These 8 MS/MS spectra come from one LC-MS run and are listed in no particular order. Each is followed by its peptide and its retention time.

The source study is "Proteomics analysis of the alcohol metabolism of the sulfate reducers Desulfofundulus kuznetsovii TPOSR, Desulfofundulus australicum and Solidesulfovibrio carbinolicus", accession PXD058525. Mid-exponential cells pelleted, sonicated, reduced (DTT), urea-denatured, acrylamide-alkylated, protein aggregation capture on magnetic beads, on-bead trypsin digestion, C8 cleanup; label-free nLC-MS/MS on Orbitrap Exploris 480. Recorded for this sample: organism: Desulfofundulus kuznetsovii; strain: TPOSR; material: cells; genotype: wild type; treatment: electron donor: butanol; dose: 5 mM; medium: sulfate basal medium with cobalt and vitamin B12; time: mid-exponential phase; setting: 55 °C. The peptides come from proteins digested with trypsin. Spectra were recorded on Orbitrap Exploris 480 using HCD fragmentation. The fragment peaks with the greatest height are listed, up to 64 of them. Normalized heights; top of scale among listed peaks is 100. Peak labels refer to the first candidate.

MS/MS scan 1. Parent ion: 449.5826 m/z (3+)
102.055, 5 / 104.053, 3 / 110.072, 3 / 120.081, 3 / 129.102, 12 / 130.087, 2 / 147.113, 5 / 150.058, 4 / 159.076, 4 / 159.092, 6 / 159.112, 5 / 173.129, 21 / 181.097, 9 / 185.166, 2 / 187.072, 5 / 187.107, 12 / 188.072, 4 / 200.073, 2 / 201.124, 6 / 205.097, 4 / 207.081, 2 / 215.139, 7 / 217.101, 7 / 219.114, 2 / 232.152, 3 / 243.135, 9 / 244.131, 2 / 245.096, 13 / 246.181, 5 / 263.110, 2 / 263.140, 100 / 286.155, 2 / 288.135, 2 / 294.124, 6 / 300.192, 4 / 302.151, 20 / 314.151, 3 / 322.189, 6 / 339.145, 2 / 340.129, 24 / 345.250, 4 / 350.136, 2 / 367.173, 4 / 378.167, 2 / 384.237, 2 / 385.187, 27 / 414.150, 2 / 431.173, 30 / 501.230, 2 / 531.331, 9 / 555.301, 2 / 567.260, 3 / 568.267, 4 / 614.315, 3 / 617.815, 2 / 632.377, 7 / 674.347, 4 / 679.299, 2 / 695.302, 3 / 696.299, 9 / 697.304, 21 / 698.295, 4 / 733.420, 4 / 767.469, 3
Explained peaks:
102.055 Imm-E
129.102 y1-H2O
130.087 y1-NH3
147.113 y1
159.092 Imm-W
173.129 y3^2+
246.181 y2
345.250 y3
531.331 y4
614.315 b6
632.377 y5
733.420 y6
Peptide call: LKGEGETTWVVK [high, 99%]
Retention time: 15.8 min

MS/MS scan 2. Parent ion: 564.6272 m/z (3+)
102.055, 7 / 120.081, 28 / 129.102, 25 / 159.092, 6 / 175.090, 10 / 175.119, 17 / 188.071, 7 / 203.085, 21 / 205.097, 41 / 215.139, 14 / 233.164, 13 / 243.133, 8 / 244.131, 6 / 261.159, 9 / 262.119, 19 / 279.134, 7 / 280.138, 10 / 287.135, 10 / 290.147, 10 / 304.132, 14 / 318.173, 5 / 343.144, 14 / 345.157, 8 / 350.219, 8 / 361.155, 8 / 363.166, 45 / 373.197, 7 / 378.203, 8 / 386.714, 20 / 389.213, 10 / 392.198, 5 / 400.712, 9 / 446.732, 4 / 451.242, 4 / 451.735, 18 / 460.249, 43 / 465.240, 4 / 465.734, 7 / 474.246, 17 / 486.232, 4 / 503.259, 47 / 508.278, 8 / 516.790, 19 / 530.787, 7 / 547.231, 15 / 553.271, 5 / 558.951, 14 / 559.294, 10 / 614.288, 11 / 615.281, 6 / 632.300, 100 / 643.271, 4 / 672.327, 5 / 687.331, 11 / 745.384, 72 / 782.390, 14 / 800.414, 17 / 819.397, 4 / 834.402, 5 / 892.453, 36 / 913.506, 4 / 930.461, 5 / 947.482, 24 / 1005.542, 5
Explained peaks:
102.055 Imm-E
120.081 Imm-F
175.119 y1
215.139 internal EL-CO
233.164 internal LF-CO
243.133 internal EL
244.131 b2
261.159 internal LF
290.147 y2
373.197 y6^2+
389.213 y3
392.198 b7-NH3^2+
400.712 b7^2+
446.732 y7^2+
465.240 b8-H2O^2+
465.734 b8-NH3^2+
474.246 b8^2+
486.232 y4-NH3
503.259 y4
530.787 b9^2+
558.951 precursor-NH3^3+
614.288 y5-H2O
615.281 y5-NH3
632.300 y5
687.331 b6
745.384 y6
782.390 y13^2+
800.414 b7
892.453 y7
930.461 b8-NH3
947.482 b8
1005.542 y8
Peptide call: KDGKEELFLENVDR [high, 99%]
Retention time: 22.2 min

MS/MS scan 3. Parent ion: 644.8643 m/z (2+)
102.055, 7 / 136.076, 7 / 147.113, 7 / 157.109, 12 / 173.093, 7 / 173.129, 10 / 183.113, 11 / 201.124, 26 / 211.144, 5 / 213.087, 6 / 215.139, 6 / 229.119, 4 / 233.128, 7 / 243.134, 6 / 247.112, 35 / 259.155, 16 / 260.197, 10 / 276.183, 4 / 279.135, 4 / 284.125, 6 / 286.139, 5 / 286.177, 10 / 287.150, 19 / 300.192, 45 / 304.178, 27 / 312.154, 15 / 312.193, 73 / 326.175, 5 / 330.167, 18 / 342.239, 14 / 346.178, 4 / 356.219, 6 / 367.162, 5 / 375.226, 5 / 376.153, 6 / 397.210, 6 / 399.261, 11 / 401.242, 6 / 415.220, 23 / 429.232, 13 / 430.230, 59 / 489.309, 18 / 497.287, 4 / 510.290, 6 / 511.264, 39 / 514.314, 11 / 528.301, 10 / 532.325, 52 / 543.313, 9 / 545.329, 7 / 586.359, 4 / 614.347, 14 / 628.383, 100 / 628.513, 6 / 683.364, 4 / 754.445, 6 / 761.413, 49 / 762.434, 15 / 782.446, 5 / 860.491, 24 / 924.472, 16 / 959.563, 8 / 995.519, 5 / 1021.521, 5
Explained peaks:
102.055 Imm-E
147.113 y1
173.129 a2
183.113 b2-H2O
201.124 b2
284.125 internal PAD
312.154 b3-H2O
330.167 b3
397.210 internal IPAD
401.242 a4
429.232 b4
430.230 y4
510.290 b5-H2O
528.301 b5
543.313 y5
614.347 y6
761.413 y7
860.491 y8
959.563 y9
Peptide call: VTEVVFAIPADK [high, 99%]
Retention time: 27.8 min

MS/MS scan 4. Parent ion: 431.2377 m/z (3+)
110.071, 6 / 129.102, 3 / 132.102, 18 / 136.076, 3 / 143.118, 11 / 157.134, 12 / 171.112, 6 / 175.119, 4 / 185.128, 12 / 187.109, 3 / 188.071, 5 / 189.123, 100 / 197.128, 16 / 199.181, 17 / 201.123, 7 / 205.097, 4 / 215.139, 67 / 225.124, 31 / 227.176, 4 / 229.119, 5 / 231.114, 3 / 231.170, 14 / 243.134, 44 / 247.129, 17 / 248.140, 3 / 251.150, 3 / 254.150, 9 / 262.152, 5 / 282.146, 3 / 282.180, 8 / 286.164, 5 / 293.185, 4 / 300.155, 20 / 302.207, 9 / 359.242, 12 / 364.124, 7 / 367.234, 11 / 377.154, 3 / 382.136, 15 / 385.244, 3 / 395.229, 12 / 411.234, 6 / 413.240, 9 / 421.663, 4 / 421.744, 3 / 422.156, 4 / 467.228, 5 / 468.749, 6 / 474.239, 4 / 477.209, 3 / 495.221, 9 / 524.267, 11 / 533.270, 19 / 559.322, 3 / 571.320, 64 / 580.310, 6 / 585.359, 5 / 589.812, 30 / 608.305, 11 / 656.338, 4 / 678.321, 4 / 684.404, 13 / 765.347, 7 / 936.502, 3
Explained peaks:
110.071 Imm-H
175.119 y1
199.181 a2
227.176 b2
286.164 y5^2+
300.155 internal DLA
359.242 y3
364.124 internal EDH-H2O
382.136 internal EDH
411.234 y7^2+
468.749 y8^2+
495.221 internal IEDH
524.267 y9-H2O^2+
533.270 y9^2+
571.320 y5
580.310 a5
589.812 y10^2+
608.305 b5
684.404 y6
Peptide call: IIEDHLPDLAR [high, 99%]
Retention time: 20.6 min

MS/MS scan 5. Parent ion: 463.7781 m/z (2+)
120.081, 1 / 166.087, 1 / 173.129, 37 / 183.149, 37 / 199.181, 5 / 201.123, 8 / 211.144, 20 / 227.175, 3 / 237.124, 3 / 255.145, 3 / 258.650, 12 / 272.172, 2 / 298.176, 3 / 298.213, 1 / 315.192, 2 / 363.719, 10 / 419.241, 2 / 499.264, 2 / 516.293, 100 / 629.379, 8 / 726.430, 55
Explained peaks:
120.081 Imm-F
173.129 a2
183.149 internal LP-CO
201.123 b2
211.144 internal LP
255.145 y2-NH3
258.650 y4^2+
272.172 y2
298.176 b3
315.192 y5^2+
363.719 y6^2+
419.241 y3
499.264 y4-NH3
516.293 y4
629.379 y5
726.430 y6
Peptide call: SLPLPFPR [high, 99%]
Retention time: 28.8 min

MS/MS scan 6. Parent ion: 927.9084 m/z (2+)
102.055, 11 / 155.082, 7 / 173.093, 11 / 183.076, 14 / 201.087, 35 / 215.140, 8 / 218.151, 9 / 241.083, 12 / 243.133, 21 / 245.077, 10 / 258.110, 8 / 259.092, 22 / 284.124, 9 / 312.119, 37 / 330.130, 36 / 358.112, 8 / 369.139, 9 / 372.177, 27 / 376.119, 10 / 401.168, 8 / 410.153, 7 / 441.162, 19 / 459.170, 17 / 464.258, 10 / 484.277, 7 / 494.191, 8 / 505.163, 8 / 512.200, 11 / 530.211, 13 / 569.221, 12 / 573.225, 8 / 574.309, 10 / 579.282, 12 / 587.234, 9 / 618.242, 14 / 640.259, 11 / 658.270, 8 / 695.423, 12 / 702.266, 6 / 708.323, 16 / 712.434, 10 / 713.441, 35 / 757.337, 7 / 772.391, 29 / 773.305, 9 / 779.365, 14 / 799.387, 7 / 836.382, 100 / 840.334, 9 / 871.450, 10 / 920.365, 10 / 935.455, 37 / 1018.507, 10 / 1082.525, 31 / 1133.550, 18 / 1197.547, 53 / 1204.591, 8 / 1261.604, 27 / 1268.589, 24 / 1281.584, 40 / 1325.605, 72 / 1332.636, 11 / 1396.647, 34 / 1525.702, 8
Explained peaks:
102.055 a1
173.093 a2
183.076 b2-H2O
201.087 b2
218.151 y2
241.083 internal EE-H2O
245.077 internal ED
258.110 internal EAG
259.092 internal EE
312.119 b3-H2O
330.130 b3
401.168 internal AEEA
441.162 b4-H2O
459.170 b4
464.258 y4
512.200 b5-H2O
530.211 b5
569.221 b6-H2O
579.282 y5
587.234 b6
640.259 b7-H2O
658.270 b7
708.323 y6
772.391 y8-CH4SO
773.305 b8
779.365 y7
836.382 y8
871.450 y9-CH4SO
920.365 b9
935.455 y9
1082.525 y10
1133.550 y11-CH4SO
1197.547 y11
1204.591 y12-CH4SO
1261.604 y13-CH4SO
1268.589 y12
1325.605 y13
1396.647 y14
1525.702 y15
Peptide call: EAEEAGADFVGAEDM[Oxidation]VAK [high, 99%]
Retention time: 20.4 min

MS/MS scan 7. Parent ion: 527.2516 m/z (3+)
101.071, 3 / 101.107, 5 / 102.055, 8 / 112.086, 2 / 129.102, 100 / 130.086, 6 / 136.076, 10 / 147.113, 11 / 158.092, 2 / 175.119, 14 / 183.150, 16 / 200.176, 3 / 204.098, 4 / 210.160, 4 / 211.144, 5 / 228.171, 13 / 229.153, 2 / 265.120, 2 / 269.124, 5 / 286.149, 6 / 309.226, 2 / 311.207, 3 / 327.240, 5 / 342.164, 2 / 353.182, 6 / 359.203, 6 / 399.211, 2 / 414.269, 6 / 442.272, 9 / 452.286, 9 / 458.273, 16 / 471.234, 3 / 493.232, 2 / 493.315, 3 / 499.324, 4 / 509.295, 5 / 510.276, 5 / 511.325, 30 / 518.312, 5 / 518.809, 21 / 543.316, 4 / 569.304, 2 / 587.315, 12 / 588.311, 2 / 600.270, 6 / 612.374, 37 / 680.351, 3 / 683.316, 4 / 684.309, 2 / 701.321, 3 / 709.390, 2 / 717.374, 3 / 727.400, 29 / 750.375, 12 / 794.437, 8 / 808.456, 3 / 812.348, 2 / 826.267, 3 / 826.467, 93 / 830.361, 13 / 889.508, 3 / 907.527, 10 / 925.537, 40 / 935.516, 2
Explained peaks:
101.071 Imm-Q
102.055 Imm-E
112.086 Imm-R-NH3
136.076 Imm-Y
158.092 y1-NH3
175.119 y1
342.164 b6-H2O^2+
359.203 y3
458.273 y4
471.234 b4
569.304 y5-H2O
587.315 y5
600.270 b5
683.316 b6-H2O
701.321 b6
750.375 y6
812.348 b7-H2O
830.361 b7
Peptide call: RQGEETEYEVSPR [high, 99%]
Retention time: 8.5 min

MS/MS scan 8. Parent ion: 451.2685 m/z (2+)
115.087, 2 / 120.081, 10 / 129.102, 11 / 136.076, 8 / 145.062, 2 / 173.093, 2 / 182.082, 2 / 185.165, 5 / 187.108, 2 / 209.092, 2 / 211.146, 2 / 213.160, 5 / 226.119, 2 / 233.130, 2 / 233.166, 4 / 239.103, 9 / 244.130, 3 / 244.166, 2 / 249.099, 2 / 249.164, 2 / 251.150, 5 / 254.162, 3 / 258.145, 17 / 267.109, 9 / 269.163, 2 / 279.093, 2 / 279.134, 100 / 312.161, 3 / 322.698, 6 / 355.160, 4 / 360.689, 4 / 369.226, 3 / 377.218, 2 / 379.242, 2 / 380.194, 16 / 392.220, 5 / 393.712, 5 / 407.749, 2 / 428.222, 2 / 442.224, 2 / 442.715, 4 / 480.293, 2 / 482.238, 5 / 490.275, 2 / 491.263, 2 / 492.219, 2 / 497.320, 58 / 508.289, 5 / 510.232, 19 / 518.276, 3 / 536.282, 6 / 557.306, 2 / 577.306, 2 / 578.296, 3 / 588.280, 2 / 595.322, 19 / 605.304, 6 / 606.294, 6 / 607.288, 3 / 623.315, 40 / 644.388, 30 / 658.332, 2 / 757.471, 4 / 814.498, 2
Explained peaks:
120.081 Imm-F
129.102 y1-H2O
145.062 b2
244.166 y2
249.164 y4^2+
258.145 b3
322.698 y5^2+
379.242 y6^2+
407.749 y7^2+
480.293 y4-NH3
497.320 y4
644.388 y5
757.471 y6
814.498 y7
Peptide call: SGLFPRPK [fairly high, 95%]
Retention time: 10.7 min